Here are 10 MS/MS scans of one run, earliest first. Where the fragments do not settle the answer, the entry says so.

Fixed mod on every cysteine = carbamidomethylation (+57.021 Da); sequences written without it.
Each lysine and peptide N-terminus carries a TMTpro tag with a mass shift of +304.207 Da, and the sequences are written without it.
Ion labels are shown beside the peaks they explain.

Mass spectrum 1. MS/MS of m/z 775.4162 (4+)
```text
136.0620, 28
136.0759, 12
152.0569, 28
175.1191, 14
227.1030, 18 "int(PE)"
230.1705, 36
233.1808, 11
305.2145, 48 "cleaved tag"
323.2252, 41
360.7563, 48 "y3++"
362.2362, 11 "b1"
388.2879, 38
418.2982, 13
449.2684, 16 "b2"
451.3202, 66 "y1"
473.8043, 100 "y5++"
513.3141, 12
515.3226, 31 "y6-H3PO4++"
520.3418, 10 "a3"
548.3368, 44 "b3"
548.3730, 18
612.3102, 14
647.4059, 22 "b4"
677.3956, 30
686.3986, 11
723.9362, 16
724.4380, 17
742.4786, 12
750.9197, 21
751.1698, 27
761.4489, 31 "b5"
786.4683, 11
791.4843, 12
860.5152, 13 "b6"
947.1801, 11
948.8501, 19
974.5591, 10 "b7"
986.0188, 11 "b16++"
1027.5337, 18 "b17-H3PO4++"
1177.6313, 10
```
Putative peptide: GSVVNVNPTNTRPQSDT[Phospho]PEIRK via the M+1 peak (98%)

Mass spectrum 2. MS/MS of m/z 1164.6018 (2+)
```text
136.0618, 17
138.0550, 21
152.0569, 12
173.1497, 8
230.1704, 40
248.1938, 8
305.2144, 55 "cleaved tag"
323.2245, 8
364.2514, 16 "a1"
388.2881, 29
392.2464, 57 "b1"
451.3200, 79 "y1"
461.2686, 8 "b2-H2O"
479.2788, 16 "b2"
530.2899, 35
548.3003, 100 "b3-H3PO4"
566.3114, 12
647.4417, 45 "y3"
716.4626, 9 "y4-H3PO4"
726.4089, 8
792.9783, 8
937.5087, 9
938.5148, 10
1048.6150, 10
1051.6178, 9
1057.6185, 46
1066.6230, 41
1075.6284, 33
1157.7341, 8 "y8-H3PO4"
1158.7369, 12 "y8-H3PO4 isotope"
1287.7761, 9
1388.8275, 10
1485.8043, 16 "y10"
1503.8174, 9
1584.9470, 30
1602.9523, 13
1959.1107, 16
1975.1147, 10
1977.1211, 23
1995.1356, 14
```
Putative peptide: SSS[Phospho]PVTELTARS[Phospho]PVK via the M+1 peak (70%); alternatively SSSPVT[Phospho]ELTARS[Phospho]PVK via the M+1 peak (20%)
Positional isomers that this scan does not fully resolve.

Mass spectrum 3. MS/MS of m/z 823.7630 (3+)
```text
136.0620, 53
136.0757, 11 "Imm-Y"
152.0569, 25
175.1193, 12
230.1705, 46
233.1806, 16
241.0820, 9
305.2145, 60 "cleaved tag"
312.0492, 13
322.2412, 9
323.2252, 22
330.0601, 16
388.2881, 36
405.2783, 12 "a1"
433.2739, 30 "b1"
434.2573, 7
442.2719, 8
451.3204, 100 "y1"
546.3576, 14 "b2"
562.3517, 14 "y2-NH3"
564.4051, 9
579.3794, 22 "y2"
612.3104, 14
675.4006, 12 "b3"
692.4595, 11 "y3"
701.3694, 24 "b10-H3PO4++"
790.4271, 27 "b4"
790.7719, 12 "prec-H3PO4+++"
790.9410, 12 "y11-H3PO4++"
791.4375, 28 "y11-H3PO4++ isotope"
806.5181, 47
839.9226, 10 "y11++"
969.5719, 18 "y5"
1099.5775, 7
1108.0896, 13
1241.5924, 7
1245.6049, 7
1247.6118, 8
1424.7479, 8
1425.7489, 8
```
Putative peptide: QLEDGRTLS[Phospho]DYNIQK via the M+1 peak (65%); alternatively QLEDGRT[Phospho]LSDYNIQK via the M+1 peak (35%)
Positional isomers that this scan does not fully resolve.

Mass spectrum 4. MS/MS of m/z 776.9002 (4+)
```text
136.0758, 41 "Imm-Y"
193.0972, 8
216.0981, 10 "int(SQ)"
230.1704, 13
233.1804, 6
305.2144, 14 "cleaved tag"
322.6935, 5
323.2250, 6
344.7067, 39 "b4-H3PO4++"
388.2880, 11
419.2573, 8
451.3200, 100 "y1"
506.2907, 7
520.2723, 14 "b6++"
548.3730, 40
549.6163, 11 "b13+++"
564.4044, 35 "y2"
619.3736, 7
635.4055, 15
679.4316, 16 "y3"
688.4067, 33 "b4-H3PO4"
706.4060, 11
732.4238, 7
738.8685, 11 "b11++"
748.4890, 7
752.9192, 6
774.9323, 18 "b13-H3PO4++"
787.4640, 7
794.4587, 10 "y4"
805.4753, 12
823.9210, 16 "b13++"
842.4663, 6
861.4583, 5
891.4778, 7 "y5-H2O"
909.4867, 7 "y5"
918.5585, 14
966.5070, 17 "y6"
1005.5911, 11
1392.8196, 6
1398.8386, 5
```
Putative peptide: RGTS[Phospho]PRPPEGGLGYSQLGDDDLK via the M+1 peak (98%)

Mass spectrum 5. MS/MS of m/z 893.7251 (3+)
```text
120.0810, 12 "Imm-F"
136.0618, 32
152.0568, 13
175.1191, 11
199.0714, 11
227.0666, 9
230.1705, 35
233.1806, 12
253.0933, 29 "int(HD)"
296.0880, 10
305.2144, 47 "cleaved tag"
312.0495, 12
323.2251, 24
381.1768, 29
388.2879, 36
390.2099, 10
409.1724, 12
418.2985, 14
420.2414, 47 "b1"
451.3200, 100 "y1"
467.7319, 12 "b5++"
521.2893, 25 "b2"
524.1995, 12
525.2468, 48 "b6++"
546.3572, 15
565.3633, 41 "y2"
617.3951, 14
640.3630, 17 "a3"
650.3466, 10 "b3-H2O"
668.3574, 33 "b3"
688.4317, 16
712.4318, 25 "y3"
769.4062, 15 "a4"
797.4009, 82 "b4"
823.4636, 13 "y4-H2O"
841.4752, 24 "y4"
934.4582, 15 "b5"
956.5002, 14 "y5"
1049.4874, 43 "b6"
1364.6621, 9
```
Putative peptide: DTFEHDPS[Phospho]ES[Phospho]IDEFNK via the M+1 peak (99%)

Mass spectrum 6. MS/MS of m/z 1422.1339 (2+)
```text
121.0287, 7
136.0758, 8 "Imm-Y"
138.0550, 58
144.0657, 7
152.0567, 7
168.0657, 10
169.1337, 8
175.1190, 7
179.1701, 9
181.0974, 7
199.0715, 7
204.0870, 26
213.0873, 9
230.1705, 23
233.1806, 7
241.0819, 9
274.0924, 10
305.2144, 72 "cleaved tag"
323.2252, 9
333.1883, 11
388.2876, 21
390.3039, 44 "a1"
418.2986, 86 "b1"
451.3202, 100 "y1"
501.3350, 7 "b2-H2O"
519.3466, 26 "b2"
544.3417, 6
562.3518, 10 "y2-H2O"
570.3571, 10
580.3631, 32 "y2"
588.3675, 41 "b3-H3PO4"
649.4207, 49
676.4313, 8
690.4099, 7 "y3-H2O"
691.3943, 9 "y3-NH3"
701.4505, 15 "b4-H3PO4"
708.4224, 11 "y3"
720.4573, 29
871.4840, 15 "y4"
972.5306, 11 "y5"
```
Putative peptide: LTS[Phospho]IGS[Phospho]DEDEETETYQEK via the M+1 peak (50%); alternatively LTS[Phospho]IGSDEDEET[Phospho]ETYQEK via the M+1 peak (40%); alternatively LTSIGS[Phospho]DEDEET[Phospho]ETYQEK via the M+1 peak (5%)
Positional isomers that this scan does not fully resolve.

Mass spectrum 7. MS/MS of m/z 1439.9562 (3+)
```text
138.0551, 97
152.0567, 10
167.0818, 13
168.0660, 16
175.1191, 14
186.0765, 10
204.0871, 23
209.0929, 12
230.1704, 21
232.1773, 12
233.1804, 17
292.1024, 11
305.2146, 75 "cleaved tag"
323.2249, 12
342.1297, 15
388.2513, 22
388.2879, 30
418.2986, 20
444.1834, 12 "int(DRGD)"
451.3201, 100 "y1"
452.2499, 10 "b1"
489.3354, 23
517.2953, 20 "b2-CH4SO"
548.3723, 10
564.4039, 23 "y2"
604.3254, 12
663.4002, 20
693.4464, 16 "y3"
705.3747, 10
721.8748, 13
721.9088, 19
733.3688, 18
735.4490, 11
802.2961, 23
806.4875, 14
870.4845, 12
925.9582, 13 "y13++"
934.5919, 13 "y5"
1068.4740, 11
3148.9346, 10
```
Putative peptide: M[Oxidation]ES[Phospho]EAGADDSAEEGDLLDDDDNEDRGDDQLELK via the M+2 peak (50%); alternatively M[Oxidation]ESEAGADDS[Phospho]AEEGDLLDDDDNEDRGDDQLELK via the M+2 peak (10%)
Positional isomers that this scan does not fully resolve.

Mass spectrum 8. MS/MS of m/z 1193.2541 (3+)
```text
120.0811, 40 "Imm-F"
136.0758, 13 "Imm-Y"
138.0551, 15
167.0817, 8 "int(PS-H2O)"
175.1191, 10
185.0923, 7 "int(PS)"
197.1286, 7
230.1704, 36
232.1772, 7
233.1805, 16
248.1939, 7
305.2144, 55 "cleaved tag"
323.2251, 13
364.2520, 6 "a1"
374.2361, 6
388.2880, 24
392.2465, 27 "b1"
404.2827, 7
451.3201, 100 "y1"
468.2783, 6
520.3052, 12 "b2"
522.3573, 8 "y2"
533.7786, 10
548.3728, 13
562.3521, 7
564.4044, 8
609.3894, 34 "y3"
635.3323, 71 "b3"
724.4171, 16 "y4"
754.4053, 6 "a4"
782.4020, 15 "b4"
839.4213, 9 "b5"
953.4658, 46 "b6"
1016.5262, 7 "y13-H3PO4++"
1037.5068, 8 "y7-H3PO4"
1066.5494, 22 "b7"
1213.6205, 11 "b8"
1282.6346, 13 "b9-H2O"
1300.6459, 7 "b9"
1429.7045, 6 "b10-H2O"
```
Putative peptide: SQDFGNLFSFPSYSQKS[Phospho]EDDSAK via the M+1 peak (70%); alternatively SQDFGNLFSFPS[Phospho]YSQKSEDDSAK via the M+1 peak (15%); alternatively SQDFGNLFSFPSYS[Phospho]QKSEDDSAK via the M+1 peak (10%)
Positional isomers that this scan does not fully resolve.

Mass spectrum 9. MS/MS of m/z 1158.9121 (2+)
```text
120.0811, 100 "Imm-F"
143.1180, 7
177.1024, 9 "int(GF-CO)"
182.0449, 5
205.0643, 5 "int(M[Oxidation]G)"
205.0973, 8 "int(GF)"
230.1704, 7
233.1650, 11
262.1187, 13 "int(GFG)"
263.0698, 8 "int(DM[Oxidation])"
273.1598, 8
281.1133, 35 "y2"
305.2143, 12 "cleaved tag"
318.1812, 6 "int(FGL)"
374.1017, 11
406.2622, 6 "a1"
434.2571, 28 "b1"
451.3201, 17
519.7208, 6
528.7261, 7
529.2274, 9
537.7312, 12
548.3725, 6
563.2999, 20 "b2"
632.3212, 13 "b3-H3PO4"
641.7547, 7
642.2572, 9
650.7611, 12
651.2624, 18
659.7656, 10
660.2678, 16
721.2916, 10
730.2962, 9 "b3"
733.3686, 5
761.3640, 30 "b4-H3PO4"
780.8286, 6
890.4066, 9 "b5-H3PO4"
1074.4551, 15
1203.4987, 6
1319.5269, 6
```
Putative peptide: EES[Phospho]EES[Phospho]EDDM[Oxidation]GFGLFD via the M+1 peak (90%)

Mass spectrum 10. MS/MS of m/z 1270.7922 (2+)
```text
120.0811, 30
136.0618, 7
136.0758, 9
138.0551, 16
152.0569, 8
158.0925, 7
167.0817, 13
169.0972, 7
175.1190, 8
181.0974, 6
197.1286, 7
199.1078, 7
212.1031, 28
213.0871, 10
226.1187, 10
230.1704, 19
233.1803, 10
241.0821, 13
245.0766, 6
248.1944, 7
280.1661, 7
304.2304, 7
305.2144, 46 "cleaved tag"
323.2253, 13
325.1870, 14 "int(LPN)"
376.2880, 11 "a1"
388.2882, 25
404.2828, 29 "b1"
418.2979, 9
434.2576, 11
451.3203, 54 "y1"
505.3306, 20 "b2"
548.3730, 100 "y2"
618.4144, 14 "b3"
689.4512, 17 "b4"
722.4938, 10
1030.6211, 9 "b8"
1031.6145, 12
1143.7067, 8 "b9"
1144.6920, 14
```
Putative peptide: VTIAQGGVLPNIQAVLLPK via the M+1 peak (45%); alternatively VTIAQGGVLPNIQ[Deamidated]AVLLPK (20%); alternatively VTIAQ[Deamidated]GGVLPNIQAVLLPK (10%); alternatively VTIAQGGVLPN[Deamidated]IQAVLLPK (10%)

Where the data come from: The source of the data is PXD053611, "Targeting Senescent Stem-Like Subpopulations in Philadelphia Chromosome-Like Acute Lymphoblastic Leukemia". The analysed material came from Mus musculus. Sample conditions: run type: fraction series; material: leukemia cells from xenograft; health: CRLF2-rearranged Ph-like B-cell acute lymphoblastic leukemia; treatment: ruxolitinib in vivo; extract: TiO2 phosphopeptide enrichment; mixed channels: ruxolitinib 0, 3, 7, 28, 56 days in two xenograft models; fraction: 7. Digestion was done with trypsin. Fragmentation: HCD; instrument: Q Exactive HF.